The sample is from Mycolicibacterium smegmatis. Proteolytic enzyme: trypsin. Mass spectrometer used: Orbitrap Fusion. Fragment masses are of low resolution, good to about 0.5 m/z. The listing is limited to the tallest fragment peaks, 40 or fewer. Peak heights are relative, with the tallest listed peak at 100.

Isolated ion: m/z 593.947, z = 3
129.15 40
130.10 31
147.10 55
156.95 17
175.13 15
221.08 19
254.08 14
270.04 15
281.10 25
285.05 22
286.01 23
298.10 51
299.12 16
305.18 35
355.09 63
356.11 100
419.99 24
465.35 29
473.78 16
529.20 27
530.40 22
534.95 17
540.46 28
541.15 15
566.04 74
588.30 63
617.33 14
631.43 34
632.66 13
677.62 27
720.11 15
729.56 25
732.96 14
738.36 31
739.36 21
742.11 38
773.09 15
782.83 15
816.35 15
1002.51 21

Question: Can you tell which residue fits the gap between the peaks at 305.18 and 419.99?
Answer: The spacing comes out at 114.81. That corresponds to aspartate (D), residue mass 115.03.

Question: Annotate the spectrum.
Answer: y1 +K (147.10), y3 +SA (305.18), y4 +D (419.99), y12++ (677.62), y13++ +E (742.11), b2 +C(+57.02)H (298.10), b5 +EHR (720.11), b9++ (566.04), b10++ +M (631.43), b12++ +VD (738.36), y1-H2O (129.15), y13-H2O++ (732.96), b12-H2O++ (729.56), b13-H2O++ (773.09), a2 (270.04), precursor-H2O+++ (588.30)

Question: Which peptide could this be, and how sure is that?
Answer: C(+57.02)HEHRPELAMVDSAK
Confidence: confident
Competing matches: -

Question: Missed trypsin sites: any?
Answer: No missed cleavages.

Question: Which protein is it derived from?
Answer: Isocitrate dehydrogenase [NADP] (MSMEG_1654, A0QSZ3), residues 324 to 338.

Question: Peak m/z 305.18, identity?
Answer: At m/z 305.18: y3, corresponding to the last 3 residues (SAK), charge 1+.